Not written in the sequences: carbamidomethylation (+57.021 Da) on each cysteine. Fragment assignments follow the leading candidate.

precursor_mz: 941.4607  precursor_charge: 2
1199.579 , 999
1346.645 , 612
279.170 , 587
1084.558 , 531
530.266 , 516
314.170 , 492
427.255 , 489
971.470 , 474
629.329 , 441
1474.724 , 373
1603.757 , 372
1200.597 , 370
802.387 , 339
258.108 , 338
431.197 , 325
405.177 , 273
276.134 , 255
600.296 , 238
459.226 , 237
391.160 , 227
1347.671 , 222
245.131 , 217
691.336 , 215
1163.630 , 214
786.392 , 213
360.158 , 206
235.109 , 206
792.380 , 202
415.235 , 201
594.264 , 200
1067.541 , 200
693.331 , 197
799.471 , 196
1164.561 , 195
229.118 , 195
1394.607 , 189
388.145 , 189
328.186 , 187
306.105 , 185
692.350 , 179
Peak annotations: 229.118 (internal LD); 258.108 (internal QE); 276.134 (internal FQ); 279.170 (y2); 388.145 (internal SDGQ); 391.160 (internal DFQ); 405.177 (internal FQE); 600.296 (b11^2); 786.392 (b7); 802.387 (b14^2); 971.470 (b9); 1067.541 (b10-NH3); 1084.558 (b10); 1199.579 (b11); 1346.645 (b12); 1394.607 (y12-H2O); 1474.724 (b13); 1603.757 (b14)
Call: KLDLNSDGQLDFQEFL
Confidence: 90%
Close rivals: none in contention
Formula: C84H128N20O29; Theoretical neutral mass: 1880.9156 Da; Precursor mass error: -4.7 ppm; Backbone bonds with an ion: 7 of 15; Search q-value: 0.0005; Neutral mass: 1880.907 Da; Order not fixed by the main ion series: K1-D7, G8-Q9, F15-L16

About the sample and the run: This one is from Cricetulus griseus. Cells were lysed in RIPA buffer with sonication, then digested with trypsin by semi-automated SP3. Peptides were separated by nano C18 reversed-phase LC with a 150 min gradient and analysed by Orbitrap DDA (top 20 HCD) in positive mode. The sample: strain: CHO-K1 (monoclonal antibody producing); material: cells; medium: SFM-II; treatment: temperature shift to 31 °C. The peptides come from proteins digested with trypsin. Instrument and fragmentation method: Orbitrap Eclipse, HCD.